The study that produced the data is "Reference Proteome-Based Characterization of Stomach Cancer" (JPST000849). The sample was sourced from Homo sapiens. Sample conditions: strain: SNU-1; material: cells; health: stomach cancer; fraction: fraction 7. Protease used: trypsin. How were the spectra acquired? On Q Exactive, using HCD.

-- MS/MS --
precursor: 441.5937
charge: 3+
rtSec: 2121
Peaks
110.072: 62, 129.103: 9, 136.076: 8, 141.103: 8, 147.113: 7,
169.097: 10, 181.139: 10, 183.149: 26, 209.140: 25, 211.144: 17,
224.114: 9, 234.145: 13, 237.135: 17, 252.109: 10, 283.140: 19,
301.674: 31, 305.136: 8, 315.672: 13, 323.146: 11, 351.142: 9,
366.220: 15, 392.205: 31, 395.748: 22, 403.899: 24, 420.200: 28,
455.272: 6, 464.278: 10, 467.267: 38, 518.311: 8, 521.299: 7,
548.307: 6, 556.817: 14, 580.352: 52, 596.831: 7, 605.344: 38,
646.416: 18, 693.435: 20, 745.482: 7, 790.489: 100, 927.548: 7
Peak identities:
y7	790.489
imm. H	110.072
y5	580.352
y11^2	605.344
y4	467.267
int. PANH	420.200
a2	183.149
y11^3	403.899
y7^2	395.748
y6	693.435
int. PAN	283.140
b2	211.144
y3	366.220
y10^2	556.817
b6^2	315.672
int. ANH	323.146
y8^2	464.278
int. PA	169.097
y1	181.139
int. NH	252.109
int. NH-28	224.114
int. PA-28	141.103
y11-17^2	596.831
y8	927.548
y9^2	521.299
y8-18^2	455.272
y10-17^2	548.307
Leading candidate: LPANHPLLTGQR(+6.02)
Confidence: 99%
Modifications: a heavy SILAC label on R12; Chemical formula: C52[13C]6H97N19O16; Bond coverage: 10 of 11; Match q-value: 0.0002; Source protein: V-type proton ATPase catalytic subunit A (ATP6V1A, P38606); Taxon: Homo sapiens; Stretches of unproven order: G10-Q11